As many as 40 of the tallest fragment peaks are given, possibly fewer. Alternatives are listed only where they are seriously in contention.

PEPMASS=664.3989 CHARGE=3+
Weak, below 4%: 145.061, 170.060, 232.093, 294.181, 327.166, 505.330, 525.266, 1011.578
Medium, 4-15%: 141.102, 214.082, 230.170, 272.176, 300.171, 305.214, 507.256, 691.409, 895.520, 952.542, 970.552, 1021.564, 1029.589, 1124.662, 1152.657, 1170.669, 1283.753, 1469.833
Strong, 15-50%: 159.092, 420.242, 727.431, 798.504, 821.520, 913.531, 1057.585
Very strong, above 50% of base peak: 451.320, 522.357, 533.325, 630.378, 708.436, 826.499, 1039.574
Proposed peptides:
* [TMTpro]-DLPPVSGSIIWAK[TMTpro]	99%
PTMs: a TMTpro tag on the N-terminus and a TMTpro tag on K13; Formula: C81[13C]14H153N17[15N]4O24; Theoretical neutral mass: 1990.1748 Da; Mass error: +0.0 ppm; Bond coverage: 12 of 12; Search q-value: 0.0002
Explained peaks:
533.325 b2
1039.574 b8-H2O
708.436 y3
630.378 b3
522.357 y2
826.499 b5
451.320 y1
727.431 b4
821.520 y4
1057.585 b8
913.531 b6
420.242 b1
159.092 W immonium
798.504 a5
952.542 b7-H2O
214.082 internal-SGS-H2O
895.520 b6-H2O
1170.669 b9
691.409 y3-NH3
970.552 b7
1152.657 b9-H2O
1029.589 a8
1469.833 b11
305.214 intact tag
272.176 internal-IW-CO
1283.753 b10
300.171 internal-IW
232.093 internal-SGS
525.266 internal-PPVSGS
505.330 a2
294.181 internal-PPV
145.061 internal-SG

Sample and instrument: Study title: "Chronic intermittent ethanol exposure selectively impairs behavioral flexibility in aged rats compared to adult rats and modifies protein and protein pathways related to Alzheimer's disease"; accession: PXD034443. Species sampled: Rattus norvegicus. Sample conditions: material: hippocampus; time: young adult (8 weeks old at start); tmt mix: ethanol gavage and water gavage rats; fraction: 13. Enzymatic digestion was performed using trypsin. Mass spectrometer used: Q Exactive HF.